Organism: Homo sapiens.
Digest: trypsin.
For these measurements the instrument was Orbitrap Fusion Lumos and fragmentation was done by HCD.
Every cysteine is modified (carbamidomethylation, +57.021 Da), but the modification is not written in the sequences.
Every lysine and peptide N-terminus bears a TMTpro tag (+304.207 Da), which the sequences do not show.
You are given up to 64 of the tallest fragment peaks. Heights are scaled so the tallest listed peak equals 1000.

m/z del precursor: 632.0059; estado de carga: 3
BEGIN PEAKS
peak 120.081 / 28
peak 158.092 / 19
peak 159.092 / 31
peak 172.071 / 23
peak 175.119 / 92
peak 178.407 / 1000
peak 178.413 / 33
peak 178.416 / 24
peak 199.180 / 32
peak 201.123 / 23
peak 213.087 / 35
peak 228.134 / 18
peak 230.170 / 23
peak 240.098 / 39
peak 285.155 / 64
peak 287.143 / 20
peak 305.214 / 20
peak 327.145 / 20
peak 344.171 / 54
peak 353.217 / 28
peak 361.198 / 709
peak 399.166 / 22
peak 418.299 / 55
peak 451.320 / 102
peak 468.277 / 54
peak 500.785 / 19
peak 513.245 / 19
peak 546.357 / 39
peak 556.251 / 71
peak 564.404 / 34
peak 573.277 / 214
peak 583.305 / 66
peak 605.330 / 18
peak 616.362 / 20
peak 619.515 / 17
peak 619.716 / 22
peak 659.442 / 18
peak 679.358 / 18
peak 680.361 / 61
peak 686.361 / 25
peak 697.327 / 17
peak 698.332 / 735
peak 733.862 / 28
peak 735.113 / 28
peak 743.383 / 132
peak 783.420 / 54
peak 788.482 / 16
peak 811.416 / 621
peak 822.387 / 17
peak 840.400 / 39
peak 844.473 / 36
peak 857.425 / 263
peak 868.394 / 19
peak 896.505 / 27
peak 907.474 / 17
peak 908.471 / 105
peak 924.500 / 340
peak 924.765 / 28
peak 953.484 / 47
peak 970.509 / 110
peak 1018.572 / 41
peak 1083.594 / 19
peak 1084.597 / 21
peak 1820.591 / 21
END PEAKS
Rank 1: YDDILINGLPDWR 0.99
Calculated monoisotopic mass: 1892.9957 Da
Error: +0.1 ppm
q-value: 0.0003
Taxon: Homo sapiens
Observed mass: 1892.996 Da
What each peak is: y1-NH3 (158.09), immonium W (159.09), int. NG (172.07), y1 (175.12), int. PD (213.09), int. IN (228.13), int. ING (285.16), y4^2 (287.14), tag ion (305.21), y2-NH3 (344.17), y2 (361.20), int. PDW (399.17), b1 (468.28), y4-NH3 (556.25), y4 (573.28), b2 (583.31), y5 (686.36), b3 (698.33), y6 (743.38), a4 (783.42), b4 (811.42), y7-NH3 (840.40), y7 (857.43), a5 (896.51), b5 (924.50), y8-NH3 (953.48), y8 (970.51), y9 (1083.59), y9 M+1 (1084.60)